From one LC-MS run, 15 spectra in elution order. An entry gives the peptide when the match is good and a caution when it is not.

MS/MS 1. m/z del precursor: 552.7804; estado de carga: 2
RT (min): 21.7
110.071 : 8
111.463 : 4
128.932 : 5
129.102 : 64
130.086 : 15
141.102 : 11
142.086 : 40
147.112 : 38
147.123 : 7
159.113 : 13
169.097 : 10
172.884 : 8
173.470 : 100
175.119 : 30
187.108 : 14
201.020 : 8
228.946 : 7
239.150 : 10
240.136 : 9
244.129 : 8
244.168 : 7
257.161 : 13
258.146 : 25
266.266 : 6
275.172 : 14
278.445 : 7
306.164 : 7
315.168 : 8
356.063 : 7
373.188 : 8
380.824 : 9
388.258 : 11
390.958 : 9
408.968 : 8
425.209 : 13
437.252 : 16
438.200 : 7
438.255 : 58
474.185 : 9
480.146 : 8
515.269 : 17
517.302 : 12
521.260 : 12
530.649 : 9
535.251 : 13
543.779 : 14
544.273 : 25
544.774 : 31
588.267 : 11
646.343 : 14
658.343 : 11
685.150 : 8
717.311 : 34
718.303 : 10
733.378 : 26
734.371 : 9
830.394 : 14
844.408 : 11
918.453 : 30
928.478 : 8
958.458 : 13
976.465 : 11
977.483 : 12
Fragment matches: 129.10 -> y1-18; 130.09 -> y1-17; 147.11 -> y1; 159.11 -> a1; 244.13 -> b2; 257.16 -> y2-18; 258.15 -> y2-17; 275.17 -> y2; 388.26 -> y3; 474.19 -> int. QSEE; 517.30 -> y4; 543.78 -> p-18(2+); 544.27 -> p-17(2+); 544.77 -> p-17(2+) isotope; 588.27 -> b5; 646.34 -> y5; 717.31 -> b6; 733.38 -> y6; 830.39 -> b7; 844.41 -> y7-17; 918.45 -> y8; 958.46 -> b8
Suggested sequence: K[Carboxymethyl]GQSEEIQK [75%]

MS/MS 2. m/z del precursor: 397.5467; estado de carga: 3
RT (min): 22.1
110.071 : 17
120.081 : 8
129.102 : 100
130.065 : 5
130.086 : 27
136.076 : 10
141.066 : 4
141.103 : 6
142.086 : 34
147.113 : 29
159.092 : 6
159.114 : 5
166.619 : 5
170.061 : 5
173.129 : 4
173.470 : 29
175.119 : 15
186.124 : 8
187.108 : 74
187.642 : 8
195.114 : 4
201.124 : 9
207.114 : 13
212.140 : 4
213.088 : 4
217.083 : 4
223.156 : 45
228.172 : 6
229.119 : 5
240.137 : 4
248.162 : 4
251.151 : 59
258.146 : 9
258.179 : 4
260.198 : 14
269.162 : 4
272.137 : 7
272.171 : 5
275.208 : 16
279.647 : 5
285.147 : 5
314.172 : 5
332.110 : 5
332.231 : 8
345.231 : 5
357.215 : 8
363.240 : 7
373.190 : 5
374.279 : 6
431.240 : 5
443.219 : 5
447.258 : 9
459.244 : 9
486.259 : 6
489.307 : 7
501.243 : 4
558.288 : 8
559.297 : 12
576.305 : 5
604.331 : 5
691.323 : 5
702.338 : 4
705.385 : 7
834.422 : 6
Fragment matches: 129.10 -> y1-18; 130.09 -> y1-17; 147.11 -> y1; 187.64 -> y3(2+); 240.14 -> b2-18; 258.15 -> b2; 258.18 -> y2-17; 275.21 -> y2; 285.15 -> b5-18(2+); 357.22 -> b3; 374.28 -> y3; 486.26 -> b4; 489.31 -> y4; 604.33 -> y5; 702.34 -> b6; 705.39 -> y6; 834.42 -> y7
Suggested sequence: AK[Carboxymethyl]VETDDVKK [75%]

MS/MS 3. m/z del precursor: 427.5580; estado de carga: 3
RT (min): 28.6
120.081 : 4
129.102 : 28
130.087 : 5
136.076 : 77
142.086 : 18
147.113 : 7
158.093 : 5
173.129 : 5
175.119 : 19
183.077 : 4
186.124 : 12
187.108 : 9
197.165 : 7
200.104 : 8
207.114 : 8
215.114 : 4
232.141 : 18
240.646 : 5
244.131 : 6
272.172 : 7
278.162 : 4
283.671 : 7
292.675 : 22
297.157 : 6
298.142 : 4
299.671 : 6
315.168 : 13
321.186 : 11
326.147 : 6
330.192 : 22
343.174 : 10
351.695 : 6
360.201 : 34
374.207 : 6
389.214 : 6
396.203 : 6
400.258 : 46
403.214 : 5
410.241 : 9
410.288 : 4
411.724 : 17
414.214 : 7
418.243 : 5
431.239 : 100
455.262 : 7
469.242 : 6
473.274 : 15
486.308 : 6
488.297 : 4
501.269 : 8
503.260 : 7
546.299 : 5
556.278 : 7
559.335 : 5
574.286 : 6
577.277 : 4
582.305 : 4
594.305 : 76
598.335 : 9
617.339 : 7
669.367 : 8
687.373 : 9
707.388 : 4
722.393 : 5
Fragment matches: 136.08 -> imm Y; 158.09 -> y1-17; 175.12 -> y1; 186.12 -> b2; 200.10 -> int. AQ; 215.11 -> y2-17; 232.14 -> y2; 244.13 -> b4(2+); 343.17 -> y3-17; 360.20 -> y3; 414.21 -> y4-17; 431.24 -> y4; 469.24 -> b4-18; 556.28 -> b5-18; 574.29 -> b5; 577.28 -> y5-17; 594.31 -> y5; 669.37 -> b6-18; 687.37 -> b6; 707.39 -> y6
Suggested sequence: KGK[Carboxymethyl]DSLYAQGR [55%] or K[Carboxymethyl]GKDSLYAQGR [15%]

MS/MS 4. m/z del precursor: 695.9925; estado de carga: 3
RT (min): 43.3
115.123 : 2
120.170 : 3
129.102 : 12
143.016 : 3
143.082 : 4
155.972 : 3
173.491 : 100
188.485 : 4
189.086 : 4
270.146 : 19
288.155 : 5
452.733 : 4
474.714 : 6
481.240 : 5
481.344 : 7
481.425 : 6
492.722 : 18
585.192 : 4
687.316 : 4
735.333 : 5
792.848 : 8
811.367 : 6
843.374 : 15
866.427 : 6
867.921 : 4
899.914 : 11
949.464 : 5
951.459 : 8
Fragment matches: 129.10 -> y1-18; 189.09 -> b2; 270.15 -> b3-18; 288.16 -> b3; 735.33 -> y14(2+); 792.85 -> y15(2+); 811.37 -> y16-64(2+); 843.37 -> y16(2+); 866.43 -> y8; 867.92 -> y17-64(2+); 899.91 -> y17(2+)
Suggested sequence: STVLTN[Deamidated]GEAAM[Oxidation]QSSNSESKK [90%]
Precursor mass error: +1.2 ppm

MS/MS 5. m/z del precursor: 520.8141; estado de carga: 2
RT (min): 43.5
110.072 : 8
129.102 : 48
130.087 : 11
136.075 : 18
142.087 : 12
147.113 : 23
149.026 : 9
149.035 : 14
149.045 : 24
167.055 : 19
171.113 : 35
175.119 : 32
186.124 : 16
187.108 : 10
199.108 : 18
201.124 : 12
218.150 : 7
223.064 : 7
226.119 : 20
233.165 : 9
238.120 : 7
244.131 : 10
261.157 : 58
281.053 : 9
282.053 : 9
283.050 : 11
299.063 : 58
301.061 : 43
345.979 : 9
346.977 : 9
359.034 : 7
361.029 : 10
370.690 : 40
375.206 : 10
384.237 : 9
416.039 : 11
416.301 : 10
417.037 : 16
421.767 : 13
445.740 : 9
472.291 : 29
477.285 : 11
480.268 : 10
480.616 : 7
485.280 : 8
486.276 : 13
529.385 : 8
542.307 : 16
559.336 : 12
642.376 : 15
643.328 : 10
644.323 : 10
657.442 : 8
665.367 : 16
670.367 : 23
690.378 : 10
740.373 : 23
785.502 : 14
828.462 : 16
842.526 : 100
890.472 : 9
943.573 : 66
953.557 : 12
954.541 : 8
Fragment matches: 171.11 -> a2; 175.12 -> y1; 199.11 -> b2; 238.12 -> b3-18; 416.30 -> y3; 421.77 -> y8(2+); 472.29 -> y9(2+); 529.39 -> y4; 657.44 -> y5; 785.50 -> y7; 842.53 -> y8; 943.57 -> y9
Suggested sequence: PTGGAQLLKR [99%]
Precursor mass error: -0.2 ppm

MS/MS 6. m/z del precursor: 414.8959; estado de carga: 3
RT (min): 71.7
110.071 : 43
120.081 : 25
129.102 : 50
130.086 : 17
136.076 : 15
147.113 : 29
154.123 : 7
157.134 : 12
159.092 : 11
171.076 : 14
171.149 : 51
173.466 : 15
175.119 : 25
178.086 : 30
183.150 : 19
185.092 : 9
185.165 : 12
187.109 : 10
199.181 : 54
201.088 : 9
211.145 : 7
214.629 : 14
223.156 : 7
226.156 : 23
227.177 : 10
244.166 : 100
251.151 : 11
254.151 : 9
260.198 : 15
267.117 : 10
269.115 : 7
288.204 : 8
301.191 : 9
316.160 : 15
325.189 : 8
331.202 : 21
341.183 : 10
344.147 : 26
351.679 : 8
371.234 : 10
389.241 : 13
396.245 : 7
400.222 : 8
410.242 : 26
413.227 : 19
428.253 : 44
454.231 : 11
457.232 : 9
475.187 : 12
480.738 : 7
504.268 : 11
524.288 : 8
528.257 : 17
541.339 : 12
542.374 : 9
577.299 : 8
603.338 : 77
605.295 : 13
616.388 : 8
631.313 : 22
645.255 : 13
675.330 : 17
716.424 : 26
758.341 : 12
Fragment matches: 120.08 -> imm F; 129.10 -> y1-18; 130.09 -> y1-17; 147.11 -> y1; 214.63 -> y4(2+); 226.16 -> y2-18; 244.17 -> y2; 331.20 -> y3; 351.68 -> b6(2+); 410.24 -> y4-18; 428.25 -> y4; 541.34 -> y5; 577.30 -> a5; 605.30 -> b5
Suggested sequence: FK[Carboxymethyl]AEAPLPSPK [70%]

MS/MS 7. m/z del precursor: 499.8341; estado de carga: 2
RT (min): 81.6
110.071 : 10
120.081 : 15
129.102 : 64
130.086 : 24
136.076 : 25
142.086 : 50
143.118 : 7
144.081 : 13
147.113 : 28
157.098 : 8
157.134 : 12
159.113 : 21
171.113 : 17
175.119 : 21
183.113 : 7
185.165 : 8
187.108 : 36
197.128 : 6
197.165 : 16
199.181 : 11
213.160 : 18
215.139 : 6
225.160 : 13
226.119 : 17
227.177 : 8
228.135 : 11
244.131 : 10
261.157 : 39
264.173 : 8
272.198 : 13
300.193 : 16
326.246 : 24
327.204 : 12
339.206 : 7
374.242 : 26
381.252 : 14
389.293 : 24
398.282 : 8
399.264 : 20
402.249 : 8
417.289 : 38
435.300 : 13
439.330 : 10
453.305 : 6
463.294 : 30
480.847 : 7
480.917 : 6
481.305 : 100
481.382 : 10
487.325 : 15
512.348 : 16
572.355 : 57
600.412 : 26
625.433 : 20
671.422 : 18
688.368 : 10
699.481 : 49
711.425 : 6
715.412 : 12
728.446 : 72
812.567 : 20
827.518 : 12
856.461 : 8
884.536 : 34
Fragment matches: 129.10 -> y1-18; 130.09 -> y1-17; 147.11 -> y1; 159.11 -> a1; 244.13 -> y2-17; 261.16 -> y2; 272.20 -> a2; 300.19 -> b2; 326.25 -> int. LVL; 374.24 -> y3; 381.25 -> b3-18; 399.26 -> b3; 439.33 -> int. LVLI; 487.33 -> y4; 512.35 -> b4; 600.41 -> y5; 625.43 -> b5; 699.48 -> y6; 812.57 -> y7
Suggested sequence: K[Carboxymethyl]LVLILNK [75%]

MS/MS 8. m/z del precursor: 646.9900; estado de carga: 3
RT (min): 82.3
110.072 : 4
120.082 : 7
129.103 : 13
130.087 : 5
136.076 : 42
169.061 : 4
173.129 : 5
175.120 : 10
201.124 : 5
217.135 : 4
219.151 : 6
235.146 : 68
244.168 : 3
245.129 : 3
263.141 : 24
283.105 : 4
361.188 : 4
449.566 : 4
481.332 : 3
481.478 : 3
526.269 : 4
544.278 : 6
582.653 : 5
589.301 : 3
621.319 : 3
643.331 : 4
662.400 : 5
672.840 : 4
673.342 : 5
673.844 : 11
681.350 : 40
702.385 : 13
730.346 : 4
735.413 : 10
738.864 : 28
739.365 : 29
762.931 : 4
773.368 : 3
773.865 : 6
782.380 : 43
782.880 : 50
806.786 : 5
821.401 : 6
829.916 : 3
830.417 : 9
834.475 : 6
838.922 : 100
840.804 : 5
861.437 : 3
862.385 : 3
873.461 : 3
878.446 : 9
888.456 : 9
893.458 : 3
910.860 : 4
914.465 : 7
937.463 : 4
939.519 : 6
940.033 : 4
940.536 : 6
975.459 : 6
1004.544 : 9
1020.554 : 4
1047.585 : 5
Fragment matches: 136.08 -> imm Y; 173.13 -> int. LS-28; 175.12 -> y1; 201.12 -> int. LS; 235.15 -> a2; 245.13 -> b2-18; 263.14 -> b2; 589.30 -> y5; 672.84 -> y11-17(2+); 673.34 -> y11-17(2+) isotope; 681.35 -> y11(2+); 702.39 -> y6; 730.35 -> y12-17(2+); 738.86 -> y12(2+); 739.37 -> y12(2+) isotope; 773.37 -> y13-18(2+); 773.87 -> y13-17(2+); 782.38 -> y13(2+); 782.88 -> y13(2+) isotope; 829.92 -> y14-18(2+); 830.42 -> y14-17(2+); 838.92 -> y14(2+); 888.46 -> y15(2+); 914.47 -> y8
Suggested sequence: YVLSN[Deamidated]QYRPDISPTER [99%]
Precursor mass error: -0.1 ppm

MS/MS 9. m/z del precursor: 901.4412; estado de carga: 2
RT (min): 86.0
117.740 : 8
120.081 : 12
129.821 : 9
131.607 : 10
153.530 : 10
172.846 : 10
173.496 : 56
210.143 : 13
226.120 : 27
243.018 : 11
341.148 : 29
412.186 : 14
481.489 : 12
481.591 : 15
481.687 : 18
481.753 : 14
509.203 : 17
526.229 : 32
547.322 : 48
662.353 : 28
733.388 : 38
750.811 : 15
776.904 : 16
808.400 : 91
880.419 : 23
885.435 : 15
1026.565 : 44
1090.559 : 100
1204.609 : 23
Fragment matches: 226.12 -> int. PQ; 341.15 -> int. PQD; 412.19 -> int. PQDA; 526.23 -> int. PQDAN; 547.32 -> y5; 662.35 -> y6; 733.39 -> y7; 808.40 -> y15(2+); 880.42 -> y8; 1026.57 -> y10-64; 1090.56 -> y10; 1204.61 -> y11
Suggested sequence: VSPQDANPLM[Oxidation]AN[Deamidated]GTLTR [90%]
Precursor mass error: +0.1 ppm

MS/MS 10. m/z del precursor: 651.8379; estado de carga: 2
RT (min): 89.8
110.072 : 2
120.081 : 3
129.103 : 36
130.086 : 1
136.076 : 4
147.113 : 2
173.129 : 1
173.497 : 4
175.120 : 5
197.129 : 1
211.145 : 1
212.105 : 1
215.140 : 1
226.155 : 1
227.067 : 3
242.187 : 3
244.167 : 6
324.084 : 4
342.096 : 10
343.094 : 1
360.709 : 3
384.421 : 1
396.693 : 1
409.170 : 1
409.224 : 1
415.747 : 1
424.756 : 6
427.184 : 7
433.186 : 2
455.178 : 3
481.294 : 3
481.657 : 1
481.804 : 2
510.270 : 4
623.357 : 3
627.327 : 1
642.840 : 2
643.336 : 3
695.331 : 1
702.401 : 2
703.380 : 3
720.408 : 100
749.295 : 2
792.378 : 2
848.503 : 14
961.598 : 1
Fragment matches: 120.08 -> imm F; 175.12 -> y1; 197.13 -> int. LT-18; 211.15 -> int. PL; 215.14 -> int. LT; 226.16 -> int. KP; 227.07 -> b2; 242.19 -> int. IK; 324.08 -> b3-18; 342.10 -> b3; 360.71 -> y6(2+); 409.22 -> y3; 415.75 -> y7-18(2+); 424.76 -> y7(2+); 427.18 -> a4; 455.18 -> b4; 481.29 -> y8(2+); 510.27 -> y4; 623.36 -> y5; 642.84 -> p-18(2+); 643.34 -> p-17(2+); 702.40 -> y6-18; 703.38 -> y6-17; 720.41 -> y6; 848.50 -> y7; 961.60 -> y8
Suggested sequence: EN[Ammonia-loss]DIKPLTSFR [75%]

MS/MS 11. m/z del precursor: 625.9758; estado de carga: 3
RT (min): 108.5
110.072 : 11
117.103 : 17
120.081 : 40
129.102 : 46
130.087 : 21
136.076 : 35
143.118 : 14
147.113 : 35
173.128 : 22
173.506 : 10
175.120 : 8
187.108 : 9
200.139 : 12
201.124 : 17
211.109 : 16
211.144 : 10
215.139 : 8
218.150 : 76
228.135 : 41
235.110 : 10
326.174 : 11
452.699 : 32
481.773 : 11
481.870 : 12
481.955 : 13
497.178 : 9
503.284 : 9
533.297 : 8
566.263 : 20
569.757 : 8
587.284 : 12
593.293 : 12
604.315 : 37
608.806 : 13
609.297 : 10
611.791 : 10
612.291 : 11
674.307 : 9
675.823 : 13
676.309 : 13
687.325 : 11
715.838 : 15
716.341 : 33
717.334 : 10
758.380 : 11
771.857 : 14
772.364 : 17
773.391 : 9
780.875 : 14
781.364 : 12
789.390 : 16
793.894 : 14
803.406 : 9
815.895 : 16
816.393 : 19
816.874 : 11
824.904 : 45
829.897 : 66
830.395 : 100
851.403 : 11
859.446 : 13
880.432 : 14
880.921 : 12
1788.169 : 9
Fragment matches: 129.10 -> y1-18; 130.09 -> y1-17; 147.11 -> y1; 200.14 -> a2; 201.12 -> y2-17; 211.11 -> b2-17; 218.15 -> y2; 228.14 -> b2; 503.28 -> y5; 611.79 -> y11(2+); 612.29 -> y11(2+) isotope; 675.82 -> y13(2+); 780.88 -> y15-17(2+); 789.39 -> y15(2+); 815.90 -> y16-18(2+); 816.39 -> y16-17(2+); 824.90 -> y16(2+); 859.45 -> y8
Suggested sequence: VQANLGAPDINIEGLDAK and a calcium ion in place of two protons (+37.947 Da), position not fixed by the fragments [40%]

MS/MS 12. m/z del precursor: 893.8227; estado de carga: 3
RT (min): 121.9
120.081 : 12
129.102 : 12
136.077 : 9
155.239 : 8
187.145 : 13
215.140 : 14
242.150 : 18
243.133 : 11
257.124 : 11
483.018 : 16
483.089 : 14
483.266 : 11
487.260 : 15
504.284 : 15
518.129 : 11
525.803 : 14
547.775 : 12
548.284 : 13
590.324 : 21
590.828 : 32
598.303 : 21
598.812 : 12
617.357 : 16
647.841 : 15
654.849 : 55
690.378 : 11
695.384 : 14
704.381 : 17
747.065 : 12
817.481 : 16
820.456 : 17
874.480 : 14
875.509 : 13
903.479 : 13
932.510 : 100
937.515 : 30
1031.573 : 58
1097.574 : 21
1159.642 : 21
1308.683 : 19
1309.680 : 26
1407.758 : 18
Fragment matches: 129.10 -> y1-18; 187.15 -> a2; 215.14 -> b2; 242.15 -> int. LQ; 243.13 -> int. EL; 487.26 -> y4-17; 504.28 -> y4; 525.80 -> b10(2+); 590.32 -> b11(2+); 617.36 -> y5; 654.85 -> b12(2+); 695.38 -> b13-18(2+); 704.38 -> b13(2+); 817.48 -> y7; 874.48 -> b16(2+); 932.51 -> y8; 937.52 -> b9; 1031.57 -> y9; 1159.64 -> y10; 1308.68 -> b12; 1309.68 -> b12 isotope; 1407.76 -> b13
Suggested sequence: LTPRPTAAELEEVLQVN[Deamidated]SLIQTQK [99%]
Precursor mass error: -1.0 ppm

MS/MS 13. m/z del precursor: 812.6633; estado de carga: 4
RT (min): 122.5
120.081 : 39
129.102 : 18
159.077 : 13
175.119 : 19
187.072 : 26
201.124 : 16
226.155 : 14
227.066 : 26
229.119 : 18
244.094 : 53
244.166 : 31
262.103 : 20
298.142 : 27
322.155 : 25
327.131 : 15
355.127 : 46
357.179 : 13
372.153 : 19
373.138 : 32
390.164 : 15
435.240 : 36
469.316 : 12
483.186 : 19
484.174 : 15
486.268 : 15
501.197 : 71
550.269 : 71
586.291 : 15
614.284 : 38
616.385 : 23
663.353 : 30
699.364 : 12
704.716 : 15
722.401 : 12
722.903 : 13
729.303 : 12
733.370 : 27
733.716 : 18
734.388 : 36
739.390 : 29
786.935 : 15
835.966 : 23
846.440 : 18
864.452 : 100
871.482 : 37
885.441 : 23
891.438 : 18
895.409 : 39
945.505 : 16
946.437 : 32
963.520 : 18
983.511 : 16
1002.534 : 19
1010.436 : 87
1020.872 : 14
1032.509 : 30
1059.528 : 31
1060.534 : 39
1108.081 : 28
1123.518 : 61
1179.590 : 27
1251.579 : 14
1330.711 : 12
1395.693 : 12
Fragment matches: 120.08 -> imm F; 129.10 -> y1-18; 159.08 -> a2; 187.07 -> b2; 226.16 -> y2-18; 244.17 -> y2; 327.13 -> int. PDN; 357.18 -> int. INE; 469.32 -> y4; 614.28 -> b12-17(2+); 616.39 -> y5; 722.40 -> y12(2+); 722.90 -> y12(2+) isotope; 835.97 -> y14(2+); 871.48 -> y15(2+); 885.44 -> b9; 1020.87 -> y27(3+); 1032.51 -> b10; 1108.08 -> y19(2+); 1330.71 -> y11
Suggested sequence: GELN[Deamidated]GKEGVFPDNFAVQINELDKDFPKPK selected as M+1 [90%]

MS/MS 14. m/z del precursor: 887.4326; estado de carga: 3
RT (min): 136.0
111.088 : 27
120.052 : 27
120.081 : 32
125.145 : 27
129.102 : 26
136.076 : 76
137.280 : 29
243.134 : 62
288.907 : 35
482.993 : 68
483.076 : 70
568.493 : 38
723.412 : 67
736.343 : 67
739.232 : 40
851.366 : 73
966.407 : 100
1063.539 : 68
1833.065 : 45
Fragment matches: 120.08 -> imm F; 136.08 -> imm Y; 243.13 -> int. LE; 723.41 -> b7; 736.34 -> y7; 851.37 -> y8; 966.41 -> y9; 1063.54 -> b11
Suggested sequence: QPPLSTVPADGYILELDDGN[Deamidated]GGQFR [55%]

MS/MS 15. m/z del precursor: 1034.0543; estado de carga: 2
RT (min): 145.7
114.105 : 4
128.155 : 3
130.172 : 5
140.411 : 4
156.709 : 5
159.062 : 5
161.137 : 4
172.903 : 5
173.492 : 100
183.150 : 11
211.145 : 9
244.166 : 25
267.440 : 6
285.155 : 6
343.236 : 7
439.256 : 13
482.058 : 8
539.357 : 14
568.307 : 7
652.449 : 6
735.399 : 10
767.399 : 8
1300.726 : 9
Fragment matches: 183.15 -> a2; 211.15 -> b2; 244.17 -> y2; 343.24 -> y3; 439.26 -> b4; 539.36 -> y5; 568.31 -> b5; 652.45 -> y6; 767.40 -> b7; 1300.73 -> y12
Suggested sequence: PLLDEQAFGDLTDLPVVPK [90%]
Precursor mass error: +0.2 ppm

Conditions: The sample was obtained from Homo sapiens. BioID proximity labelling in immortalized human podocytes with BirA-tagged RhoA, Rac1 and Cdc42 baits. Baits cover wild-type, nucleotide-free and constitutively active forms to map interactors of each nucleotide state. Conditions of this sample: material: immortalized podocytes, streptavidin pulldown; treatment: BioID bait Cdc42; genotype: wild type. Digest: trypsin. Data were collected on Orbitrap Fusion.